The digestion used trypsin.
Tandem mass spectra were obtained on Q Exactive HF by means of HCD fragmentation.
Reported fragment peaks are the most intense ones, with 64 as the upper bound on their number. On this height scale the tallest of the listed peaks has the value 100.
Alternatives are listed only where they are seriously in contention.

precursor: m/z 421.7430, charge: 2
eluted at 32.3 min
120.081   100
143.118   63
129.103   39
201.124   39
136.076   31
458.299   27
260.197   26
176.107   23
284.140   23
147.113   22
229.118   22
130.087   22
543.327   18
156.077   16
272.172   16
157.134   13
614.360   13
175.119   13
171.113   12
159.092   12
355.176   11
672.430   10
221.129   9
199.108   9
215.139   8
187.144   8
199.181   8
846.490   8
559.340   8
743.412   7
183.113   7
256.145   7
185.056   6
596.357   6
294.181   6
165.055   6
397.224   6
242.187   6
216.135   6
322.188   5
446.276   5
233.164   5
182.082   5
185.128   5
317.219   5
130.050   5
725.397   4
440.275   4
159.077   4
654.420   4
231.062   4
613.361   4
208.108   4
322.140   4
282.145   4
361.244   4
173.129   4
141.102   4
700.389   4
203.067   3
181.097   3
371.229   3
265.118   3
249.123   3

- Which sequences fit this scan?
  VEAPWIK
P(correct): 0.99

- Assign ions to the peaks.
  129.103 y1-H2O | 130.087 y1-NH3 | 147.113 y1 | 159.092 immonium W | 201.124 a2 | 229.118 b2 | 242.187 y2-H2O | 260.197 y2 | 272.172 y4(2+) | 282.145 b3-H2O | 355.176 internal-APW | 397.224 internal-PWI | 446.276 y3 | 543.327 y4 | 614.360 y5 | 725.397 y6-H2O | 743.412 y6